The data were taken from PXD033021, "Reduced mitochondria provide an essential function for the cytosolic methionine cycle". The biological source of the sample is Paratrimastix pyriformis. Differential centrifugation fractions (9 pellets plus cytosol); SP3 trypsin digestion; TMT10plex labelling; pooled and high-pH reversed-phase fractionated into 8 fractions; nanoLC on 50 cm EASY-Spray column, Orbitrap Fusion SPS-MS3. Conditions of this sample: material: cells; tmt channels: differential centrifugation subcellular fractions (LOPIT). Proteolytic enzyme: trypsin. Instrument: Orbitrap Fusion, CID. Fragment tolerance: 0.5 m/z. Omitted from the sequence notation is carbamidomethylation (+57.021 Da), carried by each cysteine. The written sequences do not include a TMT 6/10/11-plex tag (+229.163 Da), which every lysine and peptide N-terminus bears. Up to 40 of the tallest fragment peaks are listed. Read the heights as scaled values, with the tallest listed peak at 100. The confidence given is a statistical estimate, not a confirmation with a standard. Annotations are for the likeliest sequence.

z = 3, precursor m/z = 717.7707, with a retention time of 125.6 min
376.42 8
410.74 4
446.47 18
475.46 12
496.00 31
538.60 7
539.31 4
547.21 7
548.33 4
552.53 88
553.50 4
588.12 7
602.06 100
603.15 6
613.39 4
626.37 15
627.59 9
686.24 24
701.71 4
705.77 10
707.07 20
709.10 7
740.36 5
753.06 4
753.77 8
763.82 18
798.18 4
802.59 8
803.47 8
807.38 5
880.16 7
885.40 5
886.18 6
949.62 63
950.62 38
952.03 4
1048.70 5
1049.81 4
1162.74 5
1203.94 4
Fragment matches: 376.42 y1 +K, 539.31 y2 +Y, 949.62 y6, 475.46 y6 2+, 1048.70 y7 +V, 410.74 b6 2+, 446.47 b7 2+ +A, 496.00 b8 2+ +V, 552.53 b9 2+ +L, 602.06 b10 2+ +V, 707.07 b12 2+ +PL, 798.18 b14-H2O 2+, 626.37 y3 or b4, 763.82 y12 2+ or b13 2+, 950.62 y6 isotope, 1049.81 y7 isotope
Suggested sequence: AIPDGHAVLVPLISYK (secure, 99%)
Theoretical neutral mass: 2150.2869 Da
Error: +1.6 ppm
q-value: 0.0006
Protein's organism: Paratrimastix pyriformis
Residues whose order the peaks leave open: A1-H6, P11-L12, I13-S14